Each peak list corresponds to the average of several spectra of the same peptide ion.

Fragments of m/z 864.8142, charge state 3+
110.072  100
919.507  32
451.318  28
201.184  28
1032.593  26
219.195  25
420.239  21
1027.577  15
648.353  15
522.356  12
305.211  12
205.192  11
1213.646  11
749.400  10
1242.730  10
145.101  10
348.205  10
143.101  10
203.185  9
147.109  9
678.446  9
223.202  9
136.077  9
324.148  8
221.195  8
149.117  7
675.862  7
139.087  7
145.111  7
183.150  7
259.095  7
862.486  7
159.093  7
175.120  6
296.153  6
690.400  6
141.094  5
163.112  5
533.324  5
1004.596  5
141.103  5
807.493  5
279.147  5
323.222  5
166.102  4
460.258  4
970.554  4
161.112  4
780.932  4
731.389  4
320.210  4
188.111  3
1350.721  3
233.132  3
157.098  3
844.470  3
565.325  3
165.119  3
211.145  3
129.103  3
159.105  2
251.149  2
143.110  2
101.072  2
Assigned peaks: imm(H) 110.072, int. GV-CO 129.103, imm(Y) 136.077, int. GV 157.098, imm(W) 159.093, int. IP-CO 183.150, int. IP 211.145, int. IH 251.149, int. HW-CO 296.153, tag ion 305.211, int. HW 324.148, int. PIH 348.205, b1+ 420.239, y1+ 451.318, y2+ 522.356, b2+ 533.324, b3+ 648.353, y9++ 675.862, y4+ 678.446, b10++ 690.400, b4-H2O+ 731.389, b4+ 749.400, y11++ 780.932, y5+ 807.493, b5-H2O+ 844.470, b5+ 862.486, b6+ 919.507, y6+ 970.554, a7+ 1004.596, y7+ 1027.577, b7+ 1032.593, y8+ 1213.646, b9+ 1242.730, y9+ 1350.721
Hits:
1. (itraq8)-DIDTIGIPIHWGYEGVAK(itraq8), 0.99
Modifications: an iTRAQ 8-plex tag on the N-terminus and an iTRAQ 8-plex tag on K18
Molecular formula: C106[13C]14H186N28[15N]2O33
Calculated mass: 2591.4209 Da
Share of listed intensity explained: 66%
Backbone bonds with an ion: 15 of 17
Source protein: Formate dehydrogenase-O major subunit (fdoG, P32176)
Order taken from the database: P8-I9, G15-V16

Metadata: Sample organism: Escherichia coli. Precursors were fragmented using HCD.